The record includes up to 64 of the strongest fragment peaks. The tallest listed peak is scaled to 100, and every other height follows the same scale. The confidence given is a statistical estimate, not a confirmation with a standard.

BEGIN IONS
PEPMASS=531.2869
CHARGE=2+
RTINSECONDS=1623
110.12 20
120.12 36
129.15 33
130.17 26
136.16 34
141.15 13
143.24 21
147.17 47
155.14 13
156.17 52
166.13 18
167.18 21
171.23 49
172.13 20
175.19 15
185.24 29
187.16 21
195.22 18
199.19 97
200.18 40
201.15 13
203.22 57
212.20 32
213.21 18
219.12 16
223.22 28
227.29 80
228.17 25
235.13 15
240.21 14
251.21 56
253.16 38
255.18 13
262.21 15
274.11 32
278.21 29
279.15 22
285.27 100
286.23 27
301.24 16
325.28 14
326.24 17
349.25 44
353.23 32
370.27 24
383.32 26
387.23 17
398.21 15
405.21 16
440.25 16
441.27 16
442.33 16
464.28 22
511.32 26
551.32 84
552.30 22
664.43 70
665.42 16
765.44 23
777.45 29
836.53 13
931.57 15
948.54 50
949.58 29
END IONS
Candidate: IGNLISDAMK, probability 0.99
Calculated monoisotopic mass: 1060.5587 Da
Precursor mass error: +0.5 ppm
Share of listed intensity explained: 37%
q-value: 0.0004
Organism: Apis mellifera
Cleavage: one end was not made by the enzyme
Interpreted peaks: 147.17 = y_1; 278.21 = y_2; 349.25 = y_3; 464.28 = y_4; 551.32 = y_5; 664.43 = y_6; 777.45 = y_7; 948.54 = y_9; 171.23 = b_2; 285.27 = b_3; 398.21 = b_4; 511.32 = b_5; 129.15 = y_1-H2O; 143.24 = a_2; 370.27 = a_4; 552.30 = y_5 isotope; 665.42 = y_6 isotope; 949.58 = y_9 isotope

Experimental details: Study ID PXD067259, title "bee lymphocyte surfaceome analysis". The material is from Apis mellifera. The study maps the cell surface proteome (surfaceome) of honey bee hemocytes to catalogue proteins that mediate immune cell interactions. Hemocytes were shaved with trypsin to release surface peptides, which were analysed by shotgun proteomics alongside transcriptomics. The sample: material: hemocytes; extract: cell-surface tryptic shaving peptides. The proteins were cleaved with trypsin. Spectra from Orbitrap Exploris 240, fragmentation method HCD. Low-resolution MS/MS; allow 0.5 m/z on fragment masses.